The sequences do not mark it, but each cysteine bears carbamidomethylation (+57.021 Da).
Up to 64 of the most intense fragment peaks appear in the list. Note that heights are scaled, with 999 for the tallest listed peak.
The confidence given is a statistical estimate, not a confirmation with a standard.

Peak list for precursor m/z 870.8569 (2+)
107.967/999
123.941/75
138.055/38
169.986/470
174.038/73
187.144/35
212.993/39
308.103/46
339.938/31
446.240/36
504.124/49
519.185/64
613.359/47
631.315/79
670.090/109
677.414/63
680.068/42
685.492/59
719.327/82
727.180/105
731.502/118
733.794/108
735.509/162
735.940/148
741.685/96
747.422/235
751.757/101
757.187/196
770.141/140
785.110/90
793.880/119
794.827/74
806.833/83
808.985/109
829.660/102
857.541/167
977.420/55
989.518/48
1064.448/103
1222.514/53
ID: MSDNASASSGSDQGPSSR
Confidence in the match: 90%
Also possible: -
PTMs: none; Molecular formula: C64H105N23O32S; Matched intensity: 8%; Bond coverage: 5 of 17; Organism: Homo sapiens; Observed mass: 1739.699 Da
Peak assignments: 1064.448 y11, 631.315 y6, 519.185 b5, 977.420 y10, 1222.514 y13, 446.240 y4

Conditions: The specimen is from Homo sapiens. Conditions of this sample: strain: HCT116 RAD21-mAID-mClover OsTIR1; material: chromatin-bound protein immunoprecipitate. The digesting enzyme was trypsin. Instrument of acquisition: Q Exactive. Peaks come from MaxQuant's processed lists, in which most multiply charged fragments are given as 1+.